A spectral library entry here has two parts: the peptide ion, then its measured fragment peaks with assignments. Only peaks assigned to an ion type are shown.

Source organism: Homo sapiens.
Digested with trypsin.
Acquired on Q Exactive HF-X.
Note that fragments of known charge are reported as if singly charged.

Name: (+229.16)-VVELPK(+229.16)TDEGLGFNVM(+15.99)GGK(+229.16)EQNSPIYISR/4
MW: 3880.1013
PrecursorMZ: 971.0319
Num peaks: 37
120.081 7 imm(F)
136.076 12 imm(Y)
175.119 30 y1
230.171 100 cleaved tag
245.125 7 y2-NH3
262.152 14 y2
301.245 25 a1
329.240 41 b1
375.236 7 y3
428.308 15 b2
529.356 6 a3
538.300 9 y4
557.351 35 b3
670.435 12 b4
748.438 12 y6
835.470 6 y7
949.515 6 y8
1077.573 8 y9
1124.748 11 b6
1206.615 6 y10
1340.821 50 b8
1469.867 14 b9
1526.888 13 b10
1611.978 7 a11
1639.974 13 b11
1677.915 17 y13
1696.994 15 b12
1760.953 12 y14-CH4SO
1816.072 6 a13
1844.066 9 b13
1860.021 5 y15-CH4SO
1958.106 20 b14
2029.179 15 a15
2057.175 10 b15
2178.158 9 y18-CH4SO
3069.696 6 b23-CH4SO
3489.890 14 b26-NH3
Est. probability: 0.99

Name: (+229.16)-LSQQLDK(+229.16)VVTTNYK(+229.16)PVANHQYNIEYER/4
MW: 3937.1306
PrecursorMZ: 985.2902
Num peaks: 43
110.072 4 imm(H)
136.076 3 imm(Y)
175.120 11 y1
230.171 27 cleaved tag
315.260 3 a1
343.255 6 b1
430.288 3 b2
467.226 6 y3
558.348 2 b3
596.269 2 y4
823.399 2 y6
914.518 12 b6
975.061 2 b13²⁺
1114.520 6 y8
1251.578 5 y9
1271.777 10 b7
1342.850 3 a8
1365.620 4 y10
1370.844 11 b8
1436.659 5 y11
1469.914 7 b9
1570.963 3 b10
1632.782 19 y13
1786.052 5 b12
1990.046 2 y14
2267.149 2 y16
2278.383 7 a14
2306.378 23 b14
2368.192 2 y17
2469.244 4 y18
2474.506 3 a16
2502.501 6 b16
2568.310 5 y19
2573.534 3 b17
2687.579 9 b18
2796.631 3 a19
2824.650 3 b19
2952.691 2 b20
3006.615 2 y21-H2O
3024.643 16 y21
3252.751 2 y23
3595.903 5 y26
3938.152 100 precursor
Est. probability: 0.99